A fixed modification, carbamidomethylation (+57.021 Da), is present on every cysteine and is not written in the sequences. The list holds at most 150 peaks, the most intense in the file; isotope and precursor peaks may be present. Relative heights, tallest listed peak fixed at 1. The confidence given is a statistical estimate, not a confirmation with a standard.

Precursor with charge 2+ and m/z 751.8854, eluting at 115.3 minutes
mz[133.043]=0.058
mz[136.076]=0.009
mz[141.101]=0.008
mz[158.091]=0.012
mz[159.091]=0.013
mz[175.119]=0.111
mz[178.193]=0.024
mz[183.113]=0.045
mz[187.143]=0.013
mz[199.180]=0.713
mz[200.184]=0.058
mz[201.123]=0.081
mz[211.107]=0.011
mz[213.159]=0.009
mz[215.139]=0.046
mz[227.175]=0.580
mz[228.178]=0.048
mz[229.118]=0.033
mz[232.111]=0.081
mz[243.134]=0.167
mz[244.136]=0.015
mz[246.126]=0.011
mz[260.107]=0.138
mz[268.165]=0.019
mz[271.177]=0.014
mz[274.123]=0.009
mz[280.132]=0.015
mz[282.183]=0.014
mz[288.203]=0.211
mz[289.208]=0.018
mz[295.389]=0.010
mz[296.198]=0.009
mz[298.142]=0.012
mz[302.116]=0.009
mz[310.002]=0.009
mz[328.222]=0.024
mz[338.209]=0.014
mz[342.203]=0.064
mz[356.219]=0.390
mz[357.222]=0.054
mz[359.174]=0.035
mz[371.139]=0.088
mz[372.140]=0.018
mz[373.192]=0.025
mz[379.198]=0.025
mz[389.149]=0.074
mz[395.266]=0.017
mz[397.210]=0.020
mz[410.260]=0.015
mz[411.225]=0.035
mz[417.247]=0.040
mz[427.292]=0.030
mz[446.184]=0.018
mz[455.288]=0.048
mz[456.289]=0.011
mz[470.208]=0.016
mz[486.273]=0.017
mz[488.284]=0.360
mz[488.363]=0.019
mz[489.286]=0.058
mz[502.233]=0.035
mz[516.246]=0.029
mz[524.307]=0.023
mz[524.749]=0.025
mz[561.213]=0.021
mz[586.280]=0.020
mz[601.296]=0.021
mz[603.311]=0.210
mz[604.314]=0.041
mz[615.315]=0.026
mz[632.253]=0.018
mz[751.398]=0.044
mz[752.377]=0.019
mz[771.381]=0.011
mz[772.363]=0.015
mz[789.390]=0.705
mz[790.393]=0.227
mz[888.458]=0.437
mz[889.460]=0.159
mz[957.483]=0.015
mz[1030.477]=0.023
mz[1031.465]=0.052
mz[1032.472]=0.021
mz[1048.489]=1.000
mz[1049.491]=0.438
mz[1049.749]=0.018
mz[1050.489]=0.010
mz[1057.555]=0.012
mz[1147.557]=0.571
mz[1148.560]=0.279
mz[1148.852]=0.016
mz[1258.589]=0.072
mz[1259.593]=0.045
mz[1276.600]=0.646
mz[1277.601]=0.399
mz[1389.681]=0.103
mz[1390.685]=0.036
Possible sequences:
1. ILEVCVWDAELR [confident]
Modified residues: only the fixed ones
Formula: C67H107N17O20S
Explained intensity: 94%
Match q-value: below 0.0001
From protein: DnaJ homolog subfamily C member 3 (DNAJC3, Q13217)
Protein positions: 180-191
Organism: Homo sapiens
Precursor neutral mass: 1501.756 Da
Residues the ladder does not order: none
Peak identities: 133.043 is C(cam) immonium; 158.091 is y1-NH3; 159.091 is W immonium; 175.119 is y1; 199.180 is a2; 200.184 is a2 13C; 201.123 is internal-EV-CO; 211.107 is internal-EV-H2O; 215.139 is internal-LE-CO; 227.175 is b2; 228.178 is b2 13C; 229.118 is internal-EV; 232.111 is internal-VC-CO; 243.134 is internal-LE; 244.136 is internal-LE 13C; 260.107 is internal-VC; 271.177 is y2-NH3; 288.203 is y2; 289.208 is y2 13C; 302.116 is internal-WD; 328.222 is a3; 338.209 is b3-H2O; 342.203 is internal-LEV; 356.219 is b3; 357.222 is b3 13C; 359.174 is internal-VCV; 371.139 is internal-EVC-H2O; 372.140 is internal-EVC-H2O 13C; 389.149 is internal-EVC; 417.247 is y3; 427.292 is a4; 446.184 is internal-CVW; 455.288 is b4; 456.289 is b4 13C; 488.284 is y4; 489.286 is y4 13C; 502.233 is internal-LEVC; 524.749 is y8²⁺; 561.213 is internal-CVWD; 586.280 is y5-NH3; 603.311 is y5; 604.314 is y5 13C; 615.315 is b5; 771.381 is y6-H2O; 772.363 is y6-NH3; 789.390 is y6; 790.393 is y6 13C; 888.458 is y7; 889.460 is y7 13C; 1030.477 is y8-H2O; 1031.465 is y8-NH3; 1032.472 is y8-NH3 13C; 1048.489 is y8; 1049.491 is y8 13C; 1050.489 is y8 13C2; 1147.557 is y9; 1148.560 is y9 13C; 1258.589 is y10-H2O; 1259.593 is y10-H2O 13C; 1276.600 is y10; 1277.601 is y10 13C; 1389.681 is y11; 1390.685 is y11 13C

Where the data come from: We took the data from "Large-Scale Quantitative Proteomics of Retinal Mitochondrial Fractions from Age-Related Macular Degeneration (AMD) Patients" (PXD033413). The biological material was derived from Homo sapiens. Conditions of this sample: material: retinal pigment epithelium, organelle-enriched fraction; clinical group: early AMD (Minnesota Grading System stage 2). Protease: trypsin. Instrument of acquisition: Orbitrap Fusion Lumos.